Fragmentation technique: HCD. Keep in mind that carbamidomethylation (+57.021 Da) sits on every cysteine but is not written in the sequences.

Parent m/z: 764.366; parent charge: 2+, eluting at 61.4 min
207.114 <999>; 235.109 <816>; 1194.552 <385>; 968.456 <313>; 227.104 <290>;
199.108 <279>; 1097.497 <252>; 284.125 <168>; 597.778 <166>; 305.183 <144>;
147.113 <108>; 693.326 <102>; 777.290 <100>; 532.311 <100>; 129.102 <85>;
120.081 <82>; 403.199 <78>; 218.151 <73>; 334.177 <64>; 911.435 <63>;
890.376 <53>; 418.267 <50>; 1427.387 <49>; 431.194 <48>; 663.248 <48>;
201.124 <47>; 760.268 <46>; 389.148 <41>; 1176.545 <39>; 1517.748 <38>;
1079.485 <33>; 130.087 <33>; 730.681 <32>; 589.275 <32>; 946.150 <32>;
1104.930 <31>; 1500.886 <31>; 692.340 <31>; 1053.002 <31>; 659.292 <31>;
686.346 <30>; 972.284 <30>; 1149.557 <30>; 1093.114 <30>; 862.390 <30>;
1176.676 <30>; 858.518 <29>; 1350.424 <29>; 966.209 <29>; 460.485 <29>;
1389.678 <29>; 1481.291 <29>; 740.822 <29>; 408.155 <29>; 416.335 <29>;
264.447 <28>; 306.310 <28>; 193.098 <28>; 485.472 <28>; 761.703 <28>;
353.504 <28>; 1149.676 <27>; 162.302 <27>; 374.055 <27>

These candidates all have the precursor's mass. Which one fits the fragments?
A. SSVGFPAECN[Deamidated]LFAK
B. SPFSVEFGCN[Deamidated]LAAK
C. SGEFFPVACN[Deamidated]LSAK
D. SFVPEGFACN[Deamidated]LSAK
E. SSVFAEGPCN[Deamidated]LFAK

D: SFVPEGFACN[Deamidated]LSAK.

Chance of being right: 0.99
Identified fragments:
120.081 → immonium F
129.102 → y1-H2O
130.087 → y1-NH3
147.113 → y1
199.108 → int. PE-CO
201.124 → y2-NH3
207.114 → a2
218.151 → y2
227.104 → int. PE
235.109 → b2
284.125 → int. PEG
305.183 → y3
334.177 → b3
389.148 → int. CN[Deamidated]L
418.267 → y4
431.194 → int. PEGF
597.778 → y11 2+
693.326 → y6
911.435 → y8
968.456 → y9
1079.485 → y10-H2O
1097.497 → y10
1176.545 → y11-H2O
1194.552 → y11